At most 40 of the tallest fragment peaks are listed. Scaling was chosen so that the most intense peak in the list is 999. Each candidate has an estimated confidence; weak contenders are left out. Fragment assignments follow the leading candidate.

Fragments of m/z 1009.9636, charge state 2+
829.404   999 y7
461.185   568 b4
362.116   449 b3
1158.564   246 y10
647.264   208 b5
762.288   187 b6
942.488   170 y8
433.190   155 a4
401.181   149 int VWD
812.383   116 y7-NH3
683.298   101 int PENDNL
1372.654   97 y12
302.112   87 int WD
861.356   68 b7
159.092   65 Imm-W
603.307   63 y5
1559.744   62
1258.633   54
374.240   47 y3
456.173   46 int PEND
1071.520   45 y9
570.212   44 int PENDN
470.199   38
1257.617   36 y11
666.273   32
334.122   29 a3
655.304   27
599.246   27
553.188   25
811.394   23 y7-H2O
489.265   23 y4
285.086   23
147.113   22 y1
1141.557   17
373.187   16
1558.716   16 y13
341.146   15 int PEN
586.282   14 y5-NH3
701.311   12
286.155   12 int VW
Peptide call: C(+39.99)FAVWDVSEIPENDNLK (fair, 70%); alternatively something else (speculative, 30%)
Measured neutral mass: 2017.913 Da

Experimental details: The sample was obtained from Sordaria macrospora. Sample conditions: strain: R19027 (wild type); genotype: wild type; genome: PRJNA391581; material: mycelium; time: 7 days; medium: BMM liquid medium; method: trypsin digestion, pH 8. The protease used was trypsin.